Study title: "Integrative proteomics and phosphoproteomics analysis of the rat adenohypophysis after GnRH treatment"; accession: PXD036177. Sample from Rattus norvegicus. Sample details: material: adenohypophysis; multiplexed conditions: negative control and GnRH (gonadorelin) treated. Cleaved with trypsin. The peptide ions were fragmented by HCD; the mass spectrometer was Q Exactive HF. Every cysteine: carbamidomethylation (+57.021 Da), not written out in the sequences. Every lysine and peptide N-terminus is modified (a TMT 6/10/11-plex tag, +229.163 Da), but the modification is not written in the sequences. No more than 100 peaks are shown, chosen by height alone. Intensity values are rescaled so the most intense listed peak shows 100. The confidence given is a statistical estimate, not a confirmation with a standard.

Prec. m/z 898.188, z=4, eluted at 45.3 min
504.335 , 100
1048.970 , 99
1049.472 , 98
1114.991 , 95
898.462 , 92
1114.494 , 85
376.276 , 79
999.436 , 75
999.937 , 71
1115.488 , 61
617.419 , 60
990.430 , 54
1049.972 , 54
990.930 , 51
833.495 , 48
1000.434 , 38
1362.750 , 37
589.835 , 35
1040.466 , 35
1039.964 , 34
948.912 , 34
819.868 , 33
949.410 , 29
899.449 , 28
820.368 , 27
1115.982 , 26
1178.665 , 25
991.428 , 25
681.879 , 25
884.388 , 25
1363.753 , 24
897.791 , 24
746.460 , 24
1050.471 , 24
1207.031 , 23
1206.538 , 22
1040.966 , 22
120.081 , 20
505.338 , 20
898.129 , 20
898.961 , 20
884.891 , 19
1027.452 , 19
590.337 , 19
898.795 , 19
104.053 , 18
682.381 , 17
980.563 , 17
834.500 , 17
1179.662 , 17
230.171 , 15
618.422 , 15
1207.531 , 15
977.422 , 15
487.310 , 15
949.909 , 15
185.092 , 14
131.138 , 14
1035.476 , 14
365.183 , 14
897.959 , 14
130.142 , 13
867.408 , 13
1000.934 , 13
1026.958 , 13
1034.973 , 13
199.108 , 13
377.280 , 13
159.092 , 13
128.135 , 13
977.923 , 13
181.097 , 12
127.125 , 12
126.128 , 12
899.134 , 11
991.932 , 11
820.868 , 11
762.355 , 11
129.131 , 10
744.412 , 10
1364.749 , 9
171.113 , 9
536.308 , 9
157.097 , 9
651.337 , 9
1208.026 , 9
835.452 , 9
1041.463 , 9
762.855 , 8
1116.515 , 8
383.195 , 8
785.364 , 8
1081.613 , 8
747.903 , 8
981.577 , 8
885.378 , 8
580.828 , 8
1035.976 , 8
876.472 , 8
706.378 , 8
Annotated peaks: 376.276 y_1+ +K, 504.335 y_2+ +Q, 617.419 y_3+ +L, 746.460 y_4+ +E, 833.495 y_5+ +S, 980.563 y_6+ +F, 1081.613 y_7+ +T, 1178.665 y_8+ +P, 589.835 y_8++, 1362.750 y_10+ +PS, 681.879 y_10++, 762.355 b_10++, 819.868 b_11++ +D, 884.388 b_12++ +E, 948.912 b_13++ +E, 999.436 b_14++ +T, 1048.970 b_15++ +V, 1114.494 b_16++ +M, 1206.538 b_18++ +PS, 487.310 y_2-NH3+, 580.828 y_8-H2O++, 990.430 b_14-H2O++, 1039.964 b_15-H2O++, 157.097 PS-CO internal, 171.113 PT-CO internal, 181.097 PT-H2O internal, 185.092 PS internal, 199.108 PT internal, 383.195 PSPT internal, 104.053 immonium M, 120.081 immonium F, 230.171 cleaved tag, 126.128 reporter, 127.125 reporter, 128.135 reporter, 129.131 reporter, 130.142 reporter, 131.138 reporter, 377.280 y_1+ isotope, 505.338 y_2+ isotope, 590.337 y_8++ isotope, 618.422 y_3+ isotope, 682.381 y_10++ isotope, 762.855 b_10++ isotope, 820.368 b_11++ isotope, 820.868 b_11++ 2nd isotope, 834.500 y_5+ isotope, 884.891 b_12++ isotope, 949.410 b_13++ isotope, 949.909 b_13++ 2nd isotope, 990.930 b_14-H2O++ isotope, 991.428 b_14-H2O++ 2nd isotope, 991.932 b_14-H2O++ 3rd isotope, 999.937 b_14++ isotope, 1000.434 b_14++ 2nd isotope, 1000.934 b_14++ 3rd isotope, 1040.466 b_15-H2O++ isotope, 1040.966 b_15-H2O++ 2nd isotope, 1041.463 b_15-H2O++ 3rd isotope, 1049.472 b_15++ isotope, 1049.972 b_15++ 2nd isotope, 1050.471 b_15++ 3rd isotope, 1114.991 b_16++ isotope, 1115.488 b_16++ 2nd isotope, 1115.982 b_16++ 3rd isotope, 1179.662 y_8+ isotope, 1207.031 b_18++ isotope, 1207.531 b_18++ 2nd isotope, 1208.026 b_18++ 3rd isotope, 1363.753 y_10+ isotope, 1364.749 y_10+ 2nd isotope
Rank 1: EYLAECRDQEDEETVMPSPTFSELQK
Reliability: very high
Monoisotopic mass: 3588.7006 Da
Share of listed intensity explained: 82%
Bonds covered: 15 of 25
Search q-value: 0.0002
Source protein: Paternally-expressed gene 3 protein (Peg3, A0A8I5Y6D0)
Protein's organism: Rattus norvegicus
Neutral mass: 3588.723 Da
Order not fixed by the main ion series: E1-E10, P17-S18